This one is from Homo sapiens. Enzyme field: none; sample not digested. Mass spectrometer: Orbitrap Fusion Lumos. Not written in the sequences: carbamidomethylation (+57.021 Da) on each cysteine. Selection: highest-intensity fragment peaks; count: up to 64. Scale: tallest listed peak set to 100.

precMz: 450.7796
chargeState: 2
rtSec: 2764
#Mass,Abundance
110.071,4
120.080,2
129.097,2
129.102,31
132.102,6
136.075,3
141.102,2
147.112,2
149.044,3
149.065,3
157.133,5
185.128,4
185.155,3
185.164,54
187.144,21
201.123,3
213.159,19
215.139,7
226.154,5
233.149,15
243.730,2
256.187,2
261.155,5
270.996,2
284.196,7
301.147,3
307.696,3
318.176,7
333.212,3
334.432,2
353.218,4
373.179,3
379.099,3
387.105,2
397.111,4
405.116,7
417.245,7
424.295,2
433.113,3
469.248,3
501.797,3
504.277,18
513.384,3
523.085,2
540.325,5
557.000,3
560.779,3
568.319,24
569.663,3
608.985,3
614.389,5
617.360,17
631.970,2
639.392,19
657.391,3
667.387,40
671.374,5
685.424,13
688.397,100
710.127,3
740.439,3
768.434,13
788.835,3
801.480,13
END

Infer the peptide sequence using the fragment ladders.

Precursor (2+) at m/z 450.7796: neutral mass 899.545 Da.

y ladder, read from the C-terminal end, beginning with water plus a proton (19.018):
y1 147.112: +128.094 = K
y2 261.155: +114.043 = N
y3 318.176: +57.021 = G
y4 417.245: +99.069 = V
y5 504.277: +87.032 = S
y6 617.360: +113.083 = L/I
y7 688.397: +71.037 = A
y8 801.480: +113.083 = L/I
From the final y ion to the full peptide (MH+): 99.07 = V

b ladder from the N-terminus, baseline proton = 1.007:
b2 213.159: +212.152 = a gap that may be L/I + V (this step gives no order)
b3 284.196: +71.037 = A

The peptide that matches is VIALSVGNK, with a calculated mass of 899.544 Da. Telling L from I takes more than these masses.

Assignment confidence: 99%
Peak identities:
y1-H2O 129.10
y1 147.11
int. IA-CO 157.13
int. IA 185.13
a2 185.16
int. LS 201.12
b2 213.16
y2 261.16
b3 284.20
y3-NH3 301.15
y3 318.18
y4 417.25
y5 504.28
y6 617.36
y7-NH3 671.37
y7 688.40
y8 801.48
Probably mixed in: RPSGAVVTL (2+, m/z 450.27): y1 132.10, y2 233.15, b5 469.25, b6 568.32, b7 667.39, b8 768.43